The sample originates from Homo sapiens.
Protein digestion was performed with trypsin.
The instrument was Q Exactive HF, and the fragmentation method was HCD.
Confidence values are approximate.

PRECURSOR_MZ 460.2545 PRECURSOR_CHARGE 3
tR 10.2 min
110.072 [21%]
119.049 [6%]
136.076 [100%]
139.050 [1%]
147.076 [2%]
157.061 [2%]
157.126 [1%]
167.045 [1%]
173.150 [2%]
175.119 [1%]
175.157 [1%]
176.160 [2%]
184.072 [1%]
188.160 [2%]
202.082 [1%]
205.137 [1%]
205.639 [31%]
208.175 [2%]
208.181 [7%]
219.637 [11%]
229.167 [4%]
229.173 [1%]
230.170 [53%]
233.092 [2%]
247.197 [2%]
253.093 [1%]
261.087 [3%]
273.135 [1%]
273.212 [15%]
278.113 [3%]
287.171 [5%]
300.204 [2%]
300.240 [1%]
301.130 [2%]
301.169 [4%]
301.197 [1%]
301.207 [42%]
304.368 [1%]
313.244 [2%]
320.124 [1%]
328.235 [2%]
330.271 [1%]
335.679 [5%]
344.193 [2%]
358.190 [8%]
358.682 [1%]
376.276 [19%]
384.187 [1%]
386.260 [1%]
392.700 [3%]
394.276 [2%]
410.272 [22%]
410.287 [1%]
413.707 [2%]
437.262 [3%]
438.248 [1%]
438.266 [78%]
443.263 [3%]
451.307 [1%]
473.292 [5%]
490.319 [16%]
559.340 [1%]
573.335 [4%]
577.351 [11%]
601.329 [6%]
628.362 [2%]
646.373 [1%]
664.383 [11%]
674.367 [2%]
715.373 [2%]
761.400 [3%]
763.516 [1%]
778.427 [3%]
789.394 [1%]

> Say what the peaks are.
376.276 (y1+), 490.319 (y2+), 577.351 (y3+), 664.383 (y4+), 778.427 (y5+), 301.207 (b1+), 438.266 (b2+), 219.637 (b2++), 601.329 (b3+), 301.169 (b3++), 715.373 (b4+), 358.190 (b4++), 473.292 (y2-NH3+), 559.340 (y3-H2O+), 646.373 (y4-H2O+), 761.400 (y5-NH3+), 392.700 (b5-H2O++), 273.212 (a1+), 410.272 (a2+), 573.335 (a3+), 184.072 (int. NS-H2O), 202.082 (int. NS), 273.135 (int. HY-CO), 278.113 (int. YN), 301.130 (int. HY), 110.072 (imm(H)), 136.076 (imm(Y)), 230.170 (whole tag)

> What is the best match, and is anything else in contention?
[TMT6plex]-AHYNSSNK[TMT6plex]
Assignment confidence: secure, 99%

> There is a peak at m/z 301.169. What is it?
m/z 301.169: b3++, the first 3 residues (AHY), charge 2+.

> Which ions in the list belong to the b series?
b1, b2, b3 and b4.